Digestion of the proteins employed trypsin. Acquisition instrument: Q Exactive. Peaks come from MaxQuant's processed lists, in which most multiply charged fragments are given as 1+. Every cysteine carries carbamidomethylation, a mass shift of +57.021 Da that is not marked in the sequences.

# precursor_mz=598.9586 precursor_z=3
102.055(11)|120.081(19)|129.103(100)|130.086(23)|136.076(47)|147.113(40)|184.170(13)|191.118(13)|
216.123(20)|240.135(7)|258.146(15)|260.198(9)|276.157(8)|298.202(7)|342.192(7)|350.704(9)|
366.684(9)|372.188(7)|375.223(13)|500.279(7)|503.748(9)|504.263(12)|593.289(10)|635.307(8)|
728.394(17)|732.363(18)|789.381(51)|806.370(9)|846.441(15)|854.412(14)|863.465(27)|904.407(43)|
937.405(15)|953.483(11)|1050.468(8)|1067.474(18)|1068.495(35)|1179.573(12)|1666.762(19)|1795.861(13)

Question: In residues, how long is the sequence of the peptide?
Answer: 16 residues.

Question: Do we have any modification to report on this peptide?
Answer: No.

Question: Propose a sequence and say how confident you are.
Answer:
#1 KGGEKEVYDGPMEVEK 0.99

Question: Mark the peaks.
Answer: E immonium at 102.055 | y1-H2O at 129.103 | y1-NH3 at 130.086 | Y immonium at 136.076 | y1 at 147.113 | y2-H2O at 258.146 | y2 at 276.157 | y6^2 at 366.684 | b4 at 372.188 | y3 at 375.223 | b5 at 500.279 | b9^2 at 503.748 | y4 at 504.263 | precursor-NH3^3 at 593.289 | y5 at 635.307 | b7 at 728.394 | y6 at 732.363 | y7 at 789.381 | y8 at 904.407 | y9 at 1067.474 | y15 at 1666.762

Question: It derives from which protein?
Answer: Bloodstream-specific protein 2 (BS2, P12865), residues 196 to 211.